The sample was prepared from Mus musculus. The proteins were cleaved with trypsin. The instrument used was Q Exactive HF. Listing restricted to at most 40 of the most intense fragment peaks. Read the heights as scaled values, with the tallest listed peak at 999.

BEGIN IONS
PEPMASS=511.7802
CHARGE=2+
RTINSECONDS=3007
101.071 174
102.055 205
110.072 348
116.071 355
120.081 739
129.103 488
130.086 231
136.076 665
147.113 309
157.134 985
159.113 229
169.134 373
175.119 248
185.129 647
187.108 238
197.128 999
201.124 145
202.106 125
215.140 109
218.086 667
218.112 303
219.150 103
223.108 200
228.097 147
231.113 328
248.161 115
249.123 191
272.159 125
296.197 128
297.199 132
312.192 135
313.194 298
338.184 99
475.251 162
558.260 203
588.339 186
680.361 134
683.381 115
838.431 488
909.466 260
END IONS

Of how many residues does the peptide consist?
9 residues in total.

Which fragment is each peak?
m/z 147.113: y1
m/z 475.251: y4
m/z 588.339: y5
m/z 838.431: y7
m/z 909.466: y8
m/z 185.129: b2
m/z 272.159: b3
m/z 129.103: y1-18
m/z 130.086: y1-17
m/z 157.134: a2
m/z 136.076: immonium Y

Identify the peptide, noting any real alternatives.
* LASYLDNVK, confident

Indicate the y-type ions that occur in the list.
y1, y4, y5, y7 and y8.

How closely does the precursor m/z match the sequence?
Error in ppm: +1.4 (calculated m/z 511.7795).